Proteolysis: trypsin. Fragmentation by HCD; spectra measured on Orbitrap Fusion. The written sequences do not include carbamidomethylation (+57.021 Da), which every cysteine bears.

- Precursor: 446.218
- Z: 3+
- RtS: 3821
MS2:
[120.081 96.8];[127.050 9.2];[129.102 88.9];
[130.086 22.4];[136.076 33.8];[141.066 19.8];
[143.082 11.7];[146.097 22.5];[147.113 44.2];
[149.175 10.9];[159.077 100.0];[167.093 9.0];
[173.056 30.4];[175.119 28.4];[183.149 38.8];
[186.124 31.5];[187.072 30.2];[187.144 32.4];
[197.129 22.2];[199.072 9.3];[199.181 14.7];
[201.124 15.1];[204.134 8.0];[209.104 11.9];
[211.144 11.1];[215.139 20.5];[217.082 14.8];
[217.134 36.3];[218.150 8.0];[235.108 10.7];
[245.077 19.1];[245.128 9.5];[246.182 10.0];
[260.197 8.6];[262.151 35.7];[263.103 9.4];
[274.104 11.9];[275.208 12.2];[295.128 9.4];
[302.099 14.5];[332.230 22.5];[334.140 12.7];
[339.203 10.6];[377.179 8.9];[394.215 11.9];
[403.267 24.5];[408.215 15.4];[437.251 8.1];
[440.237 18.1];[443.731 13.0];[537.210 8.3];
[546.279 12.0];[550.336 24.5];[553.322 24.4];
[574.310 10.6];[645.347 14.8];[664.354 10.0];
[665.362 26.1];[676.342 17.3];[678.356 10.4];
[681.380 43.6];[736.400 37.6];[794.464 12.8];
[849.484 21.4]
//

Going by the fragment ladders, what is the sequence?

The precursor, m/z 446.218 with charge state 3+, has neutral mass 1335.632 Da.

For the y series, read from the C-terminus and start from water plus a proton (19.018):
y1 147.113: +128.095 = K
y2 275.208: +128.095 = K
y3 332.230: +57.022 = G
y4 403.267: +71.037 = A
y5 550.336: +147.069 = F
y6 665.362: +115.026 = D
y7 736.400: +71.038 = A
y8 849.484: +113.084 = L/I
The last y ion falls 487.16 short of MH+, which corresponds to an unresolved gap

Partial sequence: <487.16>LADFAGKK. L = Leu or Ile.

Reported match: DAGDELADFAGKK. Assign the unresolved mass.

DAGDE weighs 487.155, for the gap of 487.16.
Its calculated mass is 1335.631 Da, and the precursor gives 1335.632.

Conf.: 0.99
Ions assigned:
- 147.113: y1
- 275.208: y2
- 332.230: y3
- 403.267: y4
- 550.336: y5
- 665.362: y6
- 736.400: y7
- 849.484: y8
- 187.072: b2
- 129.102: y1-H2O
- 130.086: y1-NH3
- 159.077: a2
- 302.099: internal GDE
- 334.140: internal ADF
- 120.081: imm F